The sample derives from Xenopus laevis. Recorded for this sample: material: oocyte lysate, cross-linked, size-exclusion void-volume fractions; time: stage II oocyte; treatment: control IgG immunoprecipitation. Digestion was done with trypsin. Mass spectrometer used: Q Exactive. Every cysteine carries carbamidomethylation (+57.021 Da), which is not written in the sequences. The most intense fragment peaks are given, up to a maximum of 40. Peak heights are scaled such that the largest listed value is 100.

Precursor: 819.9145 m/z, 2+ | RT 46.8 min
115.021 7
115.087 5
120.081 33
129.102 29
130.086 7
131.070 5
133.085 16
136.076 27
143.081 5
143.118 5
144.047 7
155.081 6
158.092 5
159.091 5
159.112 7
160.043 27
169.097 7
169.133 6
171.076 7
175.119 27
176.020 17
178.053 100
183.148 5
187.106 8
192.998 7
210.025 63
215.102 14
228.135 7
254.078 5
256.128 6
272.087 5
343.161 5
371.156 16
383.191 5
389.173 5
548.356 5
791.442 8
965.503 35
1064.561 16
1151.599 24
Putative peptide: VDSSVSVSSGGELFLR [99%]
Elemental formula: C70H115N19O26
Calculated mass: 1637.8261 Da
Error: -7.1 ppm
Intensity explained: 33%
Cleavages seen: 8 of 15
Order taken from the database: V1-D2, G10-E12, L13-L15
Peak assignments:
120.081 imm F
158.092 y1-17
175.119 y1
187.106 a2
215.102 b2
371.156 b4-18
389.173 b4
548.356 y4
791.442 y7
965.503 y9
1064.561 y10
1151.599 y11